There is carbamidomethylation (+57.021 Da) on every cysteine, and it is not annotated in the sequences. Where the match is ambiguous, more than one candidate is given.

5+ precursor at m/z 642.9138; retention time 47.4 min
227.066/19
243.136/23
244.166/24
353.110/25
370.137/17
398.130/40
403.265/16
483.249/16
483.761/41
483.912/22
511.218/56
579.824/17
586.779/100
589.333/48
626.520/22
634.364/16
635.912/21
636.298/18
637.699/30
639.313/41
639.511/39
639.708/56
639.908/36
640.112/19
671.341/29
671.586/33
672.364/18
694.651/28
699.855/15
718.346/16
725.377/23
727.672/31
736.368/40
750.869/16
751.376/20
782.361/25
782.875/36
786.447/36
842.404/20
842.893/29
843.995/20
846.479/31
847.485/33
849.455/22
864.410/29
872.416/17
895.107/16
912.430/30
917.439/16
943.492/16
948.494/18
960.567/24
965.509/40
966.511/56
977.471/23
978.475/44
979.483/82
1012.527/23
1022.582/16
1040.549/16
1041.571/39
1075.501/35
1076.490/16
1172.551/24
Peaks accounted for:
  403.265 y3
  589.333 y5
  736.368 y6
  849.455 y7
  1012.527 y8
  483.912 y12^3
  782.875 y13^2
  864.410 y14^2
  912.430 y15-H2O^2
  227.066 b2-H2O
  398.130 b4-H2O
  511.218 b5-H2O
  872.416 b15-H2O^2
  1172.551 b20-H2O^2
  639.313 p-H2O^5
  639.511 p-NH3^5
  639.708 p-NH3^5 isotope
  639.908 p-NH3^5 2nd isotope
  640.112 p-NH3^5 3rd isotope
Top candidate: EDGNILGHKLEYNYN(+0.98)SHNVYIM(+15.99)ADKQK [low] or EDGNILGHKLEYNYNSHN(+0.98)VYIM(+15.99)ADKQK [very low]
Same sequence; the site is what is uncertain.
Protein: Green fluorescent protein (GFP, P42212)
Residues: 132-158
Organism: Aequorea victoria
Observed mass: 3209.533 Da

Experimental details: The sample analysed here came from Homo sapiens. Experimental condition: strain: HEK293T; material: cells; genotype: overexpression of Flag-tagged human RIPK1; treatment: anti-Flag pull-down of Flag-RIPK1; extract: anti-Flag immunoprecipitate, in-gel tryptic digest. The digest was prepared with trypsin. Tandem mass spectra were obtained on Orbitrap Fusion by means of HCD fragmentation.